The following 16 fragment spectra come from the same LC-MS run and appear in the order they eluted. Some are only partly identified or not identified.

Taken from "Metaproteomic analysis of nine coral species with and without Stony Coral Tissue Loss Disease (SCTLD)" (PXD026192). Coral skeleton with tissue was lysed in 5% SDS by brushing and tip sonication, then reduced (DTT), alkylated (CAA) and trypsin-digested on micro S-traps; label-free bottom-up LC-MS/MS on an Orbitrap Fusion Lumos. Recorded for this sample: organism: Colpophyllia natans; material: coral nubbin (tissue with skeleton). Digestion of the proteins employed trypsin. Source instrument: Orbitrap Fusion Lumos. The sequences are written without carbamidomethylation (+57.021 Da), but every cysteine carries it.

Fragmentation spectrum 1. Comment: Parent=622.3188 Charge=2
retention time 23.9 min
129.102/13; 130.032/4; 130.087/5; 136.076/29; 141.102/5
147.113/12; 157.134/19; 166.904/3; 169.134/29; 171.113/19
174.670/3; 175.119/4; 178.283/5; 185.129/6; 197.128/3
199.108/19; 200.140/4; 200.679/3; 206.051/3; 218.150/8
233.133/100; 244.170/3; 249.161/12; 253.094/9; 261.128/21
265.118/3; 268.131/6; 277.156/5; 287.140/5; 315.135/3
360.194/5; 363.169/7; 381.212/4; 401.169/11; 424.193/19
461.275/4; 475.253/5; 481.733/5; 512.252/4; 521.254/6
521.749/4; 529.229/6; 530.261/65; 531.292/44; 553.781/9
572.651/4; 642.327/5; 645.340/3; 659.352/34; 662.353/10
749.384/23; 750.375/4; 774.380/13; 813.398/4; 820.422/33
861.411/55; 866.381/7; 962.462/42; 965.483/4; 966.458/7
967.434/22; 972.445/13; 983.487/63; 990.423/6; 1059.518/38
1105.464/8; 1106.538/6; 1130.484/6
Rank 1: ALPTSDQPSTAR
ID confidence: probable, 95%
Could also be: n/a
Assignments:
| m/z | ion |
|---|---|
| 175.119 | y1 |
| 531.292 | y5 |
| 659.352 | y6 |
| 774.380 | y7 |
| 861.411 | y8 |
| 962.462 | y9 |
| 481.733 | y9^2+ |
| 1059.518 | y10 |
| 530.261 | y10^2+ |
| 185.129 | b2 |
| 642.327 | y6-NH3 |
| 521.254 | y10-H2O^2+ |
| 521.749 | y10-NH3^2+ |
| 157.134 | a2 |
| 401.169 | int. PTSD |
| 529.229 | int. PTSDQ |

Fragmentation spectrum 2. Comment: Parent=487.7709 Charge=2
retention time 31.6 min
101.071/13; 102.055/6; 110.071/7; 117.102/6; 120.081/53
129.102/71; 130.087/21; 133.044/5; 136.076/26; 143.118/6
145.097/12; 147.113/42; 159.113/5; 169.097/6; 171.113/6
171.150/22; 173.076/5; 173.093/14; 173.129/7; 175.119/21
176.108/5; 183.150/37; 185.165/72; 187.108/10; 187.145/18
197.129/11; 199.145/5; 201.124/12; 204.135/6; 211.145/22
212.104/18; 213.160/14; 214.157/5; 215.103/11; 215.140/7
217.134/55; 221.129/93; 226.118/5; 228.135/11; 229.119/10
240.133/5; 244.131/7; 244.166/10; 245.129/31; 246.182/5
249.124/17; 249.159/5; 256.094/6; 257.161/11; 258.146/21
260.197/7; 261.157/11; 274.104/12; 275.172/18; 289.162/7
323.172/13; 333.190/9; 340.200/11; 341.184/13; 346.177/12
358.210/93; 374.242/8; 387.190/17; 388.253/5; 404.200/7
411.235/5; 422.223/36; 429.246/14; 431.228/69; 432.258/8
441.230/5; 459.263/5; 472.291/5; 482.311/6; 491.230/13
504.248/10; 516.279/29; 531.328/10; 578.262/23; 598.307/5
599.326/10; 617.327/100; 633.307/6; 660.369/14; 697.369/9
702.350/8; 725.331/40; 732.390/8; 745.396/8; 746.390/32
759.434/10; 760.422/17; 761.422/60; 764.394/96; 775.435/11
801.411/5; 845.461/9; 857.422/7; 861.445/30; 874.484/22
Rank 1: LPFTSAPNK
ID confidence: secure, 99%
Could also be: n/a
Assignments:
| m/z | ion |
|---|---|
| 147.113 | y1 |
| 261.157 | y2 |
| 429.246 | y4 |
| 516.279 | y5 |
| 764.394 | y7 |
| 861.445 | y8 |
| 431.228 | y8^2+ |
| 211.145 | b2 |
| 358.210 | b3 |
| 459.263 | b4 |
| 617.327 | b6 |
| 129.102 | y1-H2O |
| 130.087 | y1-NH3 |
| 244.131 | y2-NH3 |
| 341.184 | y3-NH3 |
| 411.235 | y4-H2O |
| 746.390 | y7-H2O |
| 422.223 | y8-H2O^2+ |
| 340.200 | b3-H2O |
| 183.150 | a2 |
| 346.177 | int. PFT |
| 504.248 | int. PFTSA |
| 120.081 | immonium F |

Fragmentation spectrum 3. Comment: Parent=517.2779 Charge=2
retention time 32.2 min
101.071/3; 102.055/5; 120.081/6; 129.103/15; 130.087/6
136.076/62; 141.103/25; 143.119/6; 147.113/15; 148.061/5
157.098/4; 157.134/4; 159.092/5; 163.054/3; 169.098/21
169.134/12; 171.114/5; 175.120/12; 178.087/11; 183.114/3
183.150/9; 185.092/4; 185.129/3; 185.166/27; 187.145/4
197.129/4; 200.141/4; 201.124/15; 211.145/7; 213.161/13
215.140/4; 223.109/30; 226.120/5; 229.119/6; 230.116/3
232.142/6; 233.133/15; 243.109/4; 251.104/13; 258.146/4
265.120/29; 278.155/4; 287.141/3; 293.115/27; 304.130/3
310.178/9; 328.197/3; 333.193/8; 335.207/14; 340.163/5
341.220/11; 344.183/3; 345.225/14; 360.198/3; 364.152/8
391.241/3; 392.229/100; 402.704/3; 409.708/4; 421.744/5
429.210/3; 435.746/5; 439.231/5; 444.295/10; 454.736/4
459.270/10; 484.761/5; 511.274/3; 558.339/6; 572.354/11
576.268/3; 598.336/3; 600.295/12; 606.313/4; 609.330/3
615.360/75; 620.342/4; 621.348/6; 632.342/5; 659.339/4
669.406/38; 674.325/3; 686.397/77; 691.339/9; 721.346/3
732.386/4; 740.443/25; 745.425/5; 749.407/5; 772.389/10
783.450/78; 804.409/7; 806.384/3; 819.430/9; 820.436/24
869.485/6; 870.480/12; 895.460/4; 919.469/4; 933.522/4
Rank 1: YSPAGNVIGR
ID confidence: secure, 99%
Could also be: n/a
Assignments:
| m/z | ion |
|---|---|
| 175.120 | y1 |
| 232.142 | y2 |
| 345.225 | y3 |
| 444.295 | y4 |
| 558.339 | y5 |
| 615.360 | y6 |
| 686.397 | y7 |
| 783.450 | y8 |
| 392.229 | y8^2+ |
| 870.480 | y9 |
| 435.746 | y9^2+ |
| 251.104 | b2 |
| 328.197 | y3-NH3 |
| 598.336 | y6-NH3 |
| 223.109 | a2 |
| 141.103 | int. PA-CO |
| 143.119 | int. IG-CO |
| 157.098 | int. SP-CO |
| 169.098 | int. PA |
| 171.114 | int. IG |
| 185.092 | int. SP |
| 185.166 | int. VI-CO |
| 213.161 | int. VI |
| 226.120 | int. PAG |
| 243.109 | int. AGN |
| 340.163 | int. PAGN |
| 439.231 | int. PAGNV |
| 136.076 | immonium Y |

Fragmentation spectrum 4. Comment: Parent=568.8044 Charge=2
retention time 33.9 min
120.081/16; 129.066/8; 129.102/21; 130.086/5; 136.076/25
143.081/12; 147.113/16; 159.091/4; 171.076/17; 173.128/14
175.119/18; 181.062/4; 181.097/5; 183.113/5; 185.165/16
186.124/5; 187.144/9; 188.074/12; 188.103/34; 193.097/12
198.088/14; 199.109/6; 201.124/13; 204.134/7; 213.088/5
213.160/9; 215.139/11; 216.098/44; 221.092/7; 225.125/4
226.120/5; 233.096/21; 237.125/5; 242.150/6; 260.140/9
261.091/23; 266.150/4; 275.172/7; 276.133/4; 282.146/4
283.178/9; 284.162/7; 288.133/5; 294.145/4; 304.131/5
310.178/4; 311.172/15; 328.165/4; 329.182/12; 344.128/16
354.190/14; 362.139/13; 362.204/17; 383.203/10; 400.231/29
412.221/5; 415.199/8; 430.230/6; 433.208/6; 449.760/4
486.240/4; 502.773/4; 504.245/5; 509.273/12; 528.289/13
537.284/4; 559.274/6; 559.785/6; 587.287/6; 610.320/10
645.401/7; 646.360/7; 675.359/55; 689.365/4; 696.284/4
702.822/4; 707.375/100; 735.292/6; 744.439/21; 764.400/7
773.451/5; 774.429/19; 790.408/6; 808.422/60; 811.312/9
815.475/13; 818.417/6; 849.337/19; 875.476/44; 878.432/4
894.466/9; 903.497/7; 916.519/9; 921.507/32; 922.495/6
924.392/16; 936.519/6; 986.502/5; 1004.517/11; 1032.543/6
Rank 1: NTLTPTFSAGK
ID confidence: secure, 99%
Could also be: n/a
Assignments:
| m/z | ion |
|---|---|
| 147.113 | y1 |
| 204.134 | y2 |
| 275.172 | y3 |
| 362.204 | y4 |
| 509.273 | y5 |
| 610.320 | y6 |
| 707.375 | y7 |
| 354.190 | y7^2+ |
| 808.422 | y8 |
| 921.507 | y9 |
| 216.098 | b2 |
| 329.182 | b3 |
| 430.230 | b4 |
| 129.102 | y1-H2O |
| 130.086 | y1-NH3 |
| 186.124 | y2-H2O |
| 689.365 | y7-H2O |
| 790.408 | y8-H2O |
| 903.497 | y9-H2O |
| 502.773 | y10-H2O^2+ |
| 198.088 | b2-H2O |
| 311.172 | b3-H2O |
| 412.221 | b4-H2O |
| 188.103 | a2 |
| 433.208 | int. PTFS |
| 504.245 | int. PTFSA |
| 120.081 | immonium F |

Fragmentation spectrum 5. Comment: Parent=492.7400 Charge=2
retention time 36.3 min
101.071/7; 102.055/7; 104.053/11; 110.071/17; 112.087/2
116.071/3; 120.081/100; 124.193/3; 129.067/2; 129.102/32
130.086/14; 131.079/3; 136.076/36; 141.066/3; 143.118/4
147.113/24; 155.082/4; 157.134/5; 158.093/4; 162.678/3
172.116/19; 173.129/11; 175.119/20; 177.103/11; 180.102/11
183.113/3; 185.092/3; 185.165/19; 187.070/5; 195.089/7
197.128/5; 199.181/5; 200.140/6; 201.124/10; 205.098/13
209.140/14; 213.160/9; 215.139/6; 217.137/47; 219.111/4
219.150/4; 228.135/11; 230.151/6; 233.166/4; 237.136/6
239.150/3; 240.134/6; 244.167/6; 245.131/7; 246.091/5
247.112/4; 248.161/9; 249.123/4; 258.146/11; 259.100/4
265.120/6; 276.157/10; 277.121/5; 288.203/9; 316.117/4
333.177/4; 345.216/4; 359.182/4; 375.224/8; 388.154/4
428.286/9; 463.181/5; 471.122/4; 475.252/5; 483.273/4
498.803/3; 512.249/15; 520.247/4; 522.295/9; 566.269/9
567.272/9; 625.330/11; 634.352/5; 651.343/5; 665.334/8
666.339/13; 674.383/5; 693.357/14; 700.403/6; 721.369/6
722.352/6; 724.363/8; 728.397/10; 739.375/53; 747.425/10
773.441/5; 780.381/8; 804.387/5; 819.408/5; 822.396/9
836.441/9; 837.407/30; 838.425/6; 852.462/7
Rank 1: FGEEFVEK
ID confidence: secure, 99%
Could also be: n/a
Assignments:
| m/z | ion |
|---|---|
| 147.113 | y1 |
| 276.157 | y2 |
| 375.224 | y3 |
| 522.295 | y4 |
| 651.343 | y5 |
| 780.381 | y6 |
| 837.407 | y7 |
| 205.098 | b2 |
| 463.181 | b4 |
| 129.102 | y1-H2O |
| 130.086 | y1-NH3 |
| 258.146 | y2-H2O |
| 177.103 | a2 |
| 316.117 | int. GEE |
| 102.055 | immonium E |
| 120.081 | immonium F |

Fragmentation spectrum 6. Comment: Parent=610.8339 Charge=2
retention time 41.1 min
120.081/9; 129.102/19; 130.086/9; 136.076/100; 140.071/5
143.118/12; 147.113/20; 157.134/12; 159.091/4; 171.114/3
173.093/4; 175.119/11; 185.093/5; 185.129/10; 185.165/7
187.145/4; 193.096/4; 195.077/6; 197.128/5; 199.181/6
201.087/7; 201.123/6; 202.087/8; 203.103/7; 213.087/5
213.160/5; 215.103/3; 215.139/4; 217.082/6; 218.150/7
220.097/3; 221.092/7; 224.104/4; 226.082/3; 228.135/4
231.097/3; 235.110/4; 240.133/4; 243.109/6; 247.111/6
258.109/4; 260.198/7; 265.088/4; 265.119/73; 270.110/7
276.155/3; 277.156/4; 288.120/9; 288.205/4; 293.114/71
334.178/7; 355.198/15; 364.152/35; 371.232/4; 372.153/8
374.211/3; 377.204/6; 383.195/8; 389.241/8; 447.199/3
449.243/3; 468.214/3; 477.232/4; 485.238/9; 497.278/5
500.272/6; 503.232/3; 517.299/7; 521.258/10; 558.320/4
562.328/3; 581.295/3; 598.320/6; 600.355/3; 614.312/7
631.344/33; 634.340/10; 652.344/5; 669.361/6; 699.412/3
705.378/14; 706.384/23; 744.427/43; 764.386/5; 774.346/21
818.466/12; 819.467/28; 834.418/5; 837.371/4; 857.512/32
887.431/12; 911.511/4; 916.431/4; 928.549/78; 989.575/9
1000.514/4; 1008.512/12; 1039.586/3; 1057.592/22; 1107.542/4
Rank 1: YEAIIQNLEK
ID confidence: probable, 95%
Could also be: n/a
Assignments:
| m/z | ion |
|---|---|
| 147.113 | y1 |
| 276.155 | y2 |
| 389.241 | y3 |
| 631.344 | y5 |
| 744.427 | y6 |
| 857.512 | y7 |
| 928.549 | y8 |
| 1057.592 | y9 |
| 293.114 | b2 |
| 364.152 | b3 |
| 477.232 | b4 |
| 129.102 | y1-H2O |
| 130.086 | y1-NH3 |
| 371.232 | y3-H2O |
| 614.312 | y5-NH3 |
| 1039.586 | y9-H2O |
| 265.119 | a2 |
| 449.243 | a4 |
| 157.134 | int. AI-CO |
| 173.093 | int. EA-CO |
| 185.129 | int. AI |
| 201.087 | int. EA |
| 228.135 | int. NL |
| 243.109 | int. QN |
| 485.238 | int. QNLE |
| 136.076 | immonium Y |

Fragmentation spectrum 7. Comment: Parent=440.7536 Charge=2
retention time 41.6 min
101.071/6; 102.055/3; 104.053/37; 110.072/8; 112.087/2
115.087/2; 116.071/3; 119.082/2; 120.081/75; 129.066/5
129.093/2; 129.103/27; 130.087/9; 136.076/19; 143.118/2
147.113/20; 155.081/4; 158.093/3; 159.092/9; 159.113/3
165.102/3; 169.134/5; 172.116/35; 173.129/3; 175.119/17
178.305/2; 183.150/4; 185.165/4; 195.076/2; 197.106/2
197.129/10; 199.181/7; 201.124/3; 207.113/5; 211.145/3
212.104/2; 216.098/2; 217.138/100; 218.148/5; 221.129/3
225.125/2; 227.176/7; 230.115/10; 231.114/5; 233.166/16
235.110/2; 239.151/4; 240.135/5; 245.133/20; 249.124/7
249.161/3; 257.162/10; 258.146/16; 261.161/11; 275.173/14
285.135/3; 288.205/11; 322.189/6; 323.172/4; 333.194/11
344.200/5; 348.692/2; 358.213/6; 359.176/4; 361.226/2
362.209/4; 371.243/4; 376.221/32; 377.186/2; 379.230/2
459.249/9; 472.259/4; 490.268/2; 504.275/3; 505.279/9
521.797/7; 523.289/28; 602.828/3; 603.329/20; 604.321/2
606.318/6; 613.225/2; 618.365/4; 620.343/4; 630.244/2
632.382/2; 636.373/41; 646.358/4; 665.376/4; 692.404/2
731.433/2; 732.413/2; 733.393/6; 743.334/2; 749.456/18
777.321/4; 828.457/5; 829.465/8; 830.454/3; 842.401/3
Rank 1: MLLFTQK
ID confidence: secure, 99%
Could also be: n/a
Assignments:
| m/z | ion |
|---|---|
| 147.113 | y1 |
| 275.173 | y2 |
| 376.221 | y3 |
| 523.289 | y4 |
| 636.373 | y5 |
| 749.456 | y6 |
| 245.133 | b2 |
| 358.213 | b3 |
| 129.103 | y1-H2O |
| 130.087 | y1-NH3 |
| 257.162 | y2-H2O |
| 258.146 | y2-NH3 |
| 505.279 | y4-H2O |
| 618.365 | y5-H2O |
| 217.138 | a2 |
| 199.181 | int. LL-CO |
| 212.104 | int. TQ-H2O |
| 221.129 | int. FT-CO |
| 227.176 | int. LL |
| 230.115 | int. TQ |
| 231.114 | int. FT-H2O |
| 233.166 | int. LF-CO |
| 249.124 | int. FT |
| 261.161 | int. LF |
| 344.200 | int. LFT-H2O |
| 362.209 | int. LFT |
| 377.186 | int. FTQ |
| 490.268 | int. LFTQ |
| 101.071 | immonium Q |
| 104.053 | immonium M |
| 120.081 | immonium F |

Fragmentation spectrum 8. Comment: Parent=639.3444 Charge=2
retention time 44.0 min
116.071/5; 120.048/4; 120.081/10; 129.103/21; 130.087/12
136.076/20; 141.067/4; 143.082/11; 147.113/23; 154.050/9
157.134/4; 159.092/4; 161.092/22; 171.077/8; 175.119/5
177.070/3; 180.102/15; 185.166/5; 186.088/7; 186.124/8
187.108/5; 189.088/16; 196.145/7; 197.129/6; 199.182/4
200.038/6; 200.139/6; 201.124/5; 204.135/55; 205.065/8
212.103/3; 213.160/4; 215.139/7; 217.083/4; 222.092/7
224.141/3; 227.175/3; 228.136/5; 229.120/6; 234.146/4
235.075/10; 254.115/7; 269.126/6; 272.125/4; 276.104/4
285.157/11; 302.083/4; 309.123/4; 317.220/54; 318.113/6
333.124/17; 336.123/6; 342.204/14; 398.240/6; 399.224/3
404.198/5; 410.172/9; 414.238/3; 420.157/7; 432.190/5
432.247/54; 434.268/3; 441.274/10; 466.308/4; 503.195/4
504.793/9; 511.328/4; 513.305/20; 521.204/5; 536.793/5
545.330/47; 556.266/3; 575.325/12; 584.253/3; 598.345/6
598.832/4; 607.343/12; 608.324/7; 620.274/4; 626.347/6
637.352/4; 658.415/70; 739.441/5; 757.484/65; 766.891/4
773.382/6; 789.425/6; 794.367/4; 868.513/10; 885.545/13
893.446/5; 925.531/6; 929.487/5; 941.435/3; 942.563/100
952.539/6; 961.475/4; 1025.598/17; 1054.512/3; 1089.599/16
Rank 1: TSM(ox)GQVLLDLGK
ID confidence: secure, 99%
Could also be: n/a
Assignments:
| m/z | ion |
|---|---|
| 147.113 | y1 |
| 204.135 | y2 |
| 317.220 | y3 |
| 432.247 | y4 |
| 545.330 | y5 |
| 658.415 | y6 |
| 757.484 | y7 |
| 885.545 | y8 |
| 942.563 | y9 |
| 1089.599 | y10 |
| 189.088 | b2 |
| 336.123 | b3 |
| 521.204 | b5 |
| 620.274 | b6 |
| 961.475 | b9 |
| 129.103 | y1-H2O |
| 130.087 | y1-NH3 |
| 186.124 | y2-H2O |
| 187.108 | y2-NH3 |
| 414.238 | y4-H2O |
| 868.513 | y8-NH3 |
| 434.268 | y8-H2O^2+ |
| 925.531 | y9-NH3 |
| 1025.598 | y10-CH4SO |
| 536.793 | y10-NH3^2+ |
| 171.077 | b2-H2O |
| 272.125 | b3-CH4SO |
| 318.113 | b3-H2O |
| 503.195 | b5-H2O |
| 161.092 | a2 |
| 607.343 | p-CH4SO^2+ |
| 177.070 | int. M(ox)G-CO |
| 185.166 | int. VL-CO |
| 186.088 | int. GQ |
| 199.182 | int. LL-CO |
| 200.139 | int. QV-CO |
| 201.124 | int. LD-CO |
| 205.065 | int. M(ox)G |
| 213.160 | int. VL |
| 227.175 | int. LL |
| 228.136 | int. QV |
| 229.120 | int. LD |
| 235.075 | int. SM(ox) |
| 285.157 | int. GQV |
| 333.124 | int. M(ox)GQ |
| 342.204 | int. LLD |
| 398.240 | int. GQVL |
| 399.224 | int. LDLG |
| 420.157 | int. SM(ox)GQ |
| 432.190 | int. M(ox)GQV |
| 441.274 | int. VLLD |

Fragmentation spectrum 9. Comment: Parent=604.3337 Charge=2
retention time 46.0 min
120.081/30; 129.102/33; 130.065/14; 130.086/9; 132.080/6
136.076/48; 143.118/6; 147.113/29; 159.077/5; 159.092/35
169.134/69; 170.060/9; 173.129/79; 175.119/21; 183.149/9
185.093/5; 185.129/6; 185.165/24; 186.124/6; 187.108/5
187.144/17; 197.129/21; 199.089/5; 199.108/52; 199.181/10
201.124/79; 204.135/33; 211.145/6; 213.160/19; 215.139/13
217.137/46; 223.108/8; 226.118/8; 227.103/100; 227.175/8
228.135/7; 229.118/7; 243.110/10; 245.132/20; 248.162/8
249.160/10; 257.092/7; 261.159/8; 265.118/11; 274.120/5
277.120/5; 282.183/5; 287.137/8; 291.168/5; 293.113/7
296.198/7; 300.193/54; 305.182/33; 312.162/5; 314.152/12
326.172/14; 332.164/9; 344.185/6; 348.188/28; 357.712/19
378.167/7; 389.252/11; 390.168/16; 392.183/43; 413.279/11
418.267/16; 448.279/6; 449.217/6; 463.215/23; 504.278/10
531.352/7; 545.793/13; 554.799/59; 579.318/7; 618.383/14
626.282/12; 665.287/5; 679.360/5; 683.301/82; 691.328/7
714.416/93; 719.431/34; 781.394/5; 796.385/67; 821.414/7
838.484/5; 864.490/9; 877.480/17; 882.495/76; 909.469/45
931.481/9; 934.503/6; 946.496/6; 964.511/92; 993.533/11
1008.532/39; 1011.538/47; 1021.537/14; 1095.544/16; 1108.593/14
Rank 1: VPEYTSLLTGK
ID confidence: secure, 99%
Could also be: n/a
Assignments:
| m/z | ion |
|---|---|
| 147.113 | y1 |
| 204.135 | y2 |
| 305.182 | y3 |
| 418.267 | y4 |
| 531.352 | y5 |
| 618.383 | y6 |
| 719.431 | y7 |
| 882.495 | y8 |
| 1011.538 | y9 |
| 1108.593 | y10 |
| 554.799 | y10^2+ |
| 197.129 | b2 |
| 326.172 | b3 |
| 129.102 | y1-H2O |
| 130.086 | y1-NH3 |
| 186.124 | y2-H2O |
| 187.108 | y2-NH3 |
| 864.490 | y8-H2O |
| 993.533 | y9-H2O |
| 545.793 | y10-H2O^2+ |
| 169.134 | a2 |
| 390.168 | int. PEY |
| 691.328 | int. PEYTSL |
| 136.076 | immonium Y |

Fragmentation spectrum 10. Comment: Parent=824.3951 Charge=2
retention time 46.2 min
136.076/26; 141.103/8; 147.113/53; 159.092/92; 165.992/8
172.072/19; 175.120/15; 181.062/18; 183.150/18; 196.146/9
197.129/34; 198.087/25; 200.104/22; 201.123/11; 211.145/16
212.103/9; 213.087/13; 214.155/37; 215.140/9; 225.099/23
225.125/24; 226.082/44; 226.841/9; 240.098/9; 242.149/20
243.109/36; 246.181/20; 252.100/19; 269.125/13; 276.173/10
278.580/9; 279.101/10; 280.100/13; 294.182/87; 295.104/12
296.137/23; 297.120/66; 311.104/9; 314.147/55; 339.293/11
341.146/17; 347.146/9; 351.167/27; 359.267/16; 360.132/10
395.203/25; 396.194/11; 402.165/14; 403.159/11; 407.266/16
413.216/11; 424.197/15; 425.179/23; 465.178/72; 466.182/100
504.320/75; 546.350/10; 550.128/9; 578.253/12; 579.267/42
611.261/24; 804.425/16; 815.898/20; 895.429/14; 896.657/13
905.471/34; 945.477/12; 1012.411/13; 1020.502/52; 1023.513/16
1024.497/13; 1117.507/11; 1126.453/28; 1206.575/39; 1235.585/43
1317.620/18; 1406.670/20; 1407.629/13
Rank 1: QNAQWDTGENPIFK
ID confidence: secure, 99%
Could also be: n/a
Assignments:
| m/z | ion |
|---|---|
| 147.113 | y1 |
| 294.182 | y2 |
| 407.266 | y3 |
| 504.320 | y4 |
| 804.425 | y7 |
| 905.471 | y8 |
| 1020.502 | y9 |
| 1206.575 | y10 |
| 243.109 | b2 |
| 314.147 | b3 |
| 276.173 | y2-H2O |
| 1317.620 | y11-NH3 |
| 225.099 | b2-H2O |
| 226.082 | b2-NH3 |
| 296.137 | b3-H2O |
| 297.120 | b3-NH3 |
| 424.197 | b4-H2O |
| 425.179 | b4-NH3 |
| 611.261 | b5-NH3 |
| 1012.411 | b9-H2O |
| 1126.453 | b10-H2O |
| 183.150 | int. PI-CO |
| 200.104 | int. AQ |
| 211.145 | int. PI |
| 212.103 | int. NP |
| 341.146 | int. ENP |
| 402.165 | int. TGEN |
| 403.159 | int. WDT |
| 159.092 | immonium W |

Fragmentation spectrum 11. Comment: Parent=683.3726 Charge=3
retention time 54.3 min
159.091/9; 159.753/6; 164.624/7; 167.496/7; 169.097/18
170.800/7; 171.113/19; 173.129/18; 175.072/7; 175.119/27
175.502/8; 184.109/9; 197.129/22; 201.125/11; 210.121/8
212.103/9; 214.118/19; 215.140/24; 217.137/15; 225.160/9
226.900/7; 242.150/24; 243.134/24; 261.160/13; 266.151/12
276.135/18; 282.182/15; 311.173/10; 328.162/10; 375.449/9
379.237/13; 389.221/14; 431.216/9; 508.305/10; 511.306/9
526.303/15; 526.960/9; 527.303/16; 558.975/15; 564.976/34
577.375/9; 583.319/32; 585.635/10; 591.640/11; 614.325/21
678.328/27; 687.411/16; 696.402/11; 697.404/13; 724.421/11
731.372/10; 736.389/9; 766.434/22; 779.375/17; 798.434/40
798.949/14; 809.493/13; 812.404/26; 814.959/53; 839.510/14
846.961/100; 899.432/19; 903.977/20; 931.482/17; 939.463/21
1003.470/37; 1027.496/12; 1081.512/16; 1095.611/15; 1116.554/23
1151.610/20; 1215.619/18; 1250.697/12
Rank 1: AAVNPPALVVLSHTPM(ox)SATR
ID confidence: probable, 90%
Could also be: n/a
Assignments:
| m/z | ion |
|---|---|
| 175.119 | y1 |
| 678.328 | y6 |
| 779.375 | y7 |
| 1003.470 | y9 |
| 1116.554 | y10 |
| 1215.619 | y11 |
| 798.434 | y15^2+ |
| 846.961 | y16^2+ |
| 903.977 | y17^2+ |
| 242.150 | b3 |
| 614.325 | y6-CH4SO |
| 939.463 | y9-CH4SO |
| 1250.697 | y12-CH4SO |
| 766.434 | y15-CH4SO^2+ |
| 814.959 | y16-CH4SO^2+ |
| 266.151 | int. PPA |
| 282.182 | int. PAL |
| 311.173 | int. VNP |
| 379.237 | int. PPAL |
| 577.375 | int. PPALVV |

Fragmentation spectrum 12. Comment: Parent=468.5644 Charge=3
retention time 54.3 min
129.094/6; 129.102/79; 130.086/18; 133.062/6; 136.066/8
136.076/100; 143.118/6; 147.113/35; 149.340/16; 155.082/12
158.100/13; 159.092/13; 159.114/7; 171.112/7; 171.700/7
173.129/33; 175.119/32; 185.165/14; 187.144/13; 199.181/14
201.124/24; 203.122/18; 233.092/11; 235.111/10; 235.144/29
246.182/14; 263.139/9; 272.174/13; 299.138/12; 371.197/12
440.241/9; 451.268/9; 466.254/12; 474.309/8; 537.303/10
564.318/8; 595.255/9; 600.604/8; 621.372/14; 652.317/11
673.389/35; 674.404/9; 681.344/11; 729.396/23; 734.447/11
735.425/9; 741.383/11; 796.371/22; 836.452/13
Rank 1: unidentified

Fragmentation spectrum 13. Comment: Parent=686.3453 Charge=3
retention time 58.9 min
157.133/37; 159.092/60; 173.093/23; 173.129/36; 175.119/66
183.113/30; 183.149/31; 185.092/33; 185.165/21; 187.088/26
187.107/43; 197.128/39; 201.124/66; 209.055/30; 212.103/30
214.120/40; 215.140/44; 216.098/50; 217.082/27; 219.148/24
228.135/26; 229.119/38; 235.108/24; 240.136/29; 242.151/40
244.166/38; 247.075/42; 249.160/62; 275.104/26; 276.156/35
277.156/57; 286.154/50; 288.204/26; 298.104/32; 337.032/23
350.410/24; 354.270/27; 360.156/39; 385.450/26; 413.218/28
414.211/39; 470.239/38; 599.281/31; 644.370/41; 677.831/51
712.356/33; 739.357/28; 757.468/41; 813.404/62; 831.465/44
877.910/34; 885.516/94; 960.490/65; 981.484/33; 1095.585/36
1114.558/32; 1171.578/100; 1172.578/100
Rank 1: VWQLGSNTPNFTLEGHEK
ID confidence: secure, 99%
Could also be: n/a
Assignments:
| m/z | ion |
|---|---|
| 276.156 | y2 |
| 413.218 | y3 |
| 470.239 | y4 |
| 599.281 | y5 |
| 712.356 | y6 |
| 813.404 | y7 |
| 960.490 | y8 |
| 1171.578 | y10 |
| 286.154 | b2 |
| 414.211 | b3 |
| 877.910 | y16-NH3^2+ |
| 159.092 | immonium W |
| 1172.578 | y10 13C |

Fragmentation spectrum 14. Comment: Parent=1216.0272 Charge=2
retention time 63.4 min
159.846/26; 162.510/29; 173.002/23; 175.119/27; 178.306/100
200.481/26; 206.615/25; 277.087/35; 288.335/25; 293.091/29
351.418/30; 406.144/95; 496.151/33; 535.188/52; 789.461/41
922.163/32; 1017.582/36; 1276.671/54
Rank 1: (pyro)-QFM(ox)EFDEDNSGDIDIMELKR
ID confidence: probable, 90%
Could also be: n/a
Assignments:
| m/z | ion |
|---|---|
| 175.119 | y1 |
| 789.461 | y6 |
| 1017.582 | y8 |
| 1276.671 | y11 |
| 406.144 | b3 |
| 535.188 | b4 |
| 277.087 | int. M(ox)E |

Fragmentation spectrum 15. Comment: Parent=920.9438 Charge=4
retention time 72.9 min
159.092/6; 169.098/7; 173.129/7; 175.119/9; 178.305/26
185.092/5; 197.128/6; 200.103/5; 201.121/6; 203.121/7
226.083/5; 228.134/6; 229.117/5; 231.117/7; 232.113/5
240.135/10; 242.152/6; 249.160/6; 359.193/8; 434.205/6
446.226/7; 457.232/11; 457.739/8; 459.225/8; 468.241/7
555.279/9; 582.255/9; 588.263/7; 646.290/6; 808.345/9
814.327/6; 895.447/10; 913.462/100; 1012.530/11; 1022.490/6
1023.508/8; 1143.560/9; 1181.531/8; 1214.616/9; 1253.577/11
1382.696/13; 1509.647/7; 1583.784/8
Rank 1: unknown

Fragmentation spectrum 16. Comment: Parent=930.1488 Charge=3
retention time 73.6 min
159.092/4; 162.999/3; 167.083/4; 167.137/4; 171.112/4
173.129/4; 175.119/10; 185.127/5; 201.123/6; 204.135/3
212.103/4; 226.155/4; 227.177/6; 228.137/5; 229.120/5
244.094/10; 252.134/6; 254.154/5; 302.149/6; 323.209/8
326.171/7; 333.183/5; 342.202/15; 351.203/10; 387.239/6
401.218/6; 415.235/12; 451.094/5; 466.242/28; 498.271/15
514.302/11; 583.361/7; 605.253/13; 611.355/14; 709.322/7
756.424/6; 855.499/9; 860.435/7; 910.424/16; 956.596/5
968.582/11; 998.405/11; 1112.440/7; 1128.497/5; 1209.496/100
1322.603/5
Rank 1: no reliable match